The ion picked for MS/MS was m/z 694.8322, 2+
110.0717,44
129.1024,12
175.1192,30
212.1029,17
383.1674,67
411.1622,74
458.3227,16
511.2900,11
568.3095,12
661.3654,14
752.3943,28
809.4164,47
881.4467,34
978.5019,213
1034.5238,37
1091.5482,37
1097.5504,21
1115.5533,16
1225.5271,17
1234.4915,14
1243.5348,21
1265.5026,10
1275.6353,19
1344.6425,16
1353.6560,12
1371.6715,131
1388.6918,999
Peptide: TGDHPGYTGVQTR
ID confidence: 0.90
Next best: -
Mods: none
Chemical formula: C58H89N19O21
Calculated mass: 1387.6480 Da
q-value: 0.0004
Measured neutral mass: 1387.650 Da
Fragment matches: y1 at 175.1192 | y6 at 661.3654 | y8 at 881.4467 | y9 at 978.5019 | y10 at 1115.5533 | b4 at 411.1622 | y10-H2O at 1097.5504 | a4 at 383.1674 | imm. H at 110.0717

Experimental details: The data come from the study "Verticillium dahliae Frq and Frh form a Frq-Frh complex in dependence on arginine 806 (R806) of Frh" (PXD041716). The sample comes from Verticillium dahliae JR2. The sample: strain: JR2; material: mycelium; medium: simulated xylem medium; time: 2 days; extract: GFP pull-down eluate. Digestion: trypsin. Instrument: Q Exactive HF. Fragment m/z values are singly charged equivalents where a charge could be assigned, and as recorded otherwise.